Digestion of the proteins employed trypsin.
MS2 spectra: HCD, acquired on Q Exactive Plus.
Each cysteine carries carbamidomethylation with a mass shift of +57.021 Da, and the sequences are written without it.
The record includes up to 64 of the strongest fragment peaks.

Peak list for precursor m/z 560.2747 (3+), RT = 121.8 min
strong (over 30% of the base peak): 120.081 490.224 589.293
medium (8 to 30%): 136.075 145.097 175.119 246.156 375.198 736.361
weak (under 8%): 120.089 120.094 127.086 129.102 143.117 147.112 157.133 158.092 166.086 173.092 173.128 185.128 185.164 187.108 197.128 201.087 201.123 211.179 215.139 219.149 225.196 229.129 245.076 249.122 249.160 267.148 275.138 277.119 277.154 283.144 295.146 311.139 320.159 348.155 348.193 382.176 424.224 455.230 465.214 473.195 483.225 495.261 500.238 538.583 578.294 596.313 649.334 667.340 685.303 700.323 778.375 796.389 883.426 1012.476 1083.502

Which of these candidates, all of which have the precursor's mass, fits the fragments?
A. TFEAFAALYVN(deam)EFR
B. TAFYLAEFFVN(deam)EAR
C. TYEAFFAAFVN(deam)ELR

Select B (TAFYLAEFFVN(deam)EAR).

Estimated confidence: 0.99
Ions assigned:
- 175.119: y(1)
- 246.156: y(2)
- 375.198: y(3)
- 490.224: y(4)
- 589.293: y(5)
- 295.146: y(5)++
- 736.361: y(6)
- 883.426: y(7)
- 1012.476: y(8)
- 1083.502: y(9)
- 173.092: b(2)
- 320.159: b(3)
- 483.225: b(4)
- 596.313: b(5)
- 667.340: b(6)
- 796.389: b(7)
- 158.092: y(1)-NH3
- 229.129: y(2)-NH3
- 473.195: y(4)-NH3
- 465.214: b(4)-H2O
- 578.294: b(5)-H2O
- 649.334: b(6)-H2O
- 778.375: b(7)-H2O
- 145.097: a(2)
- 455.230: a(4)
- 157.133: internal-LA-CO
- 185.128: internal-LA
- 201.087: internal-AE
- 245.076: internal-N(deam)E
- 249.122: internal-EF-CO
- 249.160: internal-YL-CO
- 277.119: internal-EF
- 277.154: internal-YL
- 283.144: internal-FY-CO
- 311.139: internal-FY
- 348.155: internal-AEF
- 348.193: internal-YLA
- 382.176: internal-AFY
- 424.224: internal-FYL
- 495.261: internal-AFYL
- 120.081: imm(F)
- 136.075: imm(Y)